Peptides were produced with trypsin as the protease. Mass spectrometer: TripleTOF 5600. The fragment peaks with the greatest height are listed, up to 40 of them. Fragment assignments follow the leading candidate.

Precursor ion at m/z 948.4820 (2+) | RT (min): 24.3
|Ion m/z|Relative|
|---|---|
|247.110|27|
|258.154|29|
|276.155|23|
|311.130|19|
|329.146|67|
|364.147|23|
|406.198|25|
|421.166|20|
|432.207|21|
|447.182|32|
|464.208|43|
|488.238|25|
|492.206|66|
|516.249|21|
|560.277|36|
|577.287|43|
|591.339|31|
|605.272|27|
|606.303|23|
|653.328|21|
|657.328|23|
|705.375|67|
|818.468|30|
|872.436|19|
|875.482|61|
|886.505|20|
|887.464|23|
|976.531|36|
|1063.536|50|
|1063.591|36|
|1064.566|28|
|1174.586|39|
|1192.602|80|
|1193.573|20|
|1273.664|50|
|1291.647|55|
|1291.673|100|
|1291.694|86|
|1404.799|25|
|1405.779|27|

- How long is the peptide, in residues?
  Number of residues: 18.

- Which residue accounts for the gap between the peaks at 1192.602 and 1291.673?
  For a gap of 99.071, the match is valine (V), with residue mass 99.068.

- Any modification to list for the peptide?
  None to report.

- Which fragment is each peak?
  276.155 y2
311.130 b4-H2O
329.146 b4
406.198 EYI internal
492.206 b5
591.339 y5
705.375 y6
818.468 y7
875.482 y8
976.531 y9
1174.586 y11-H2O
1192.602 y11
1273.664 y12-H2O
1291.673 y12

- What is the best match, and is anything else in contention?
  AGAEYIVESTGINTTIEK [99%]

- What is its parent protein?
  Glyceraldehyde-3-phosphate dehydrogenase (TcWFU_005424, A0ABR4QH87, Taenia crassiceps), residues 89 to 106 (not unique: other genes encoding it, 1).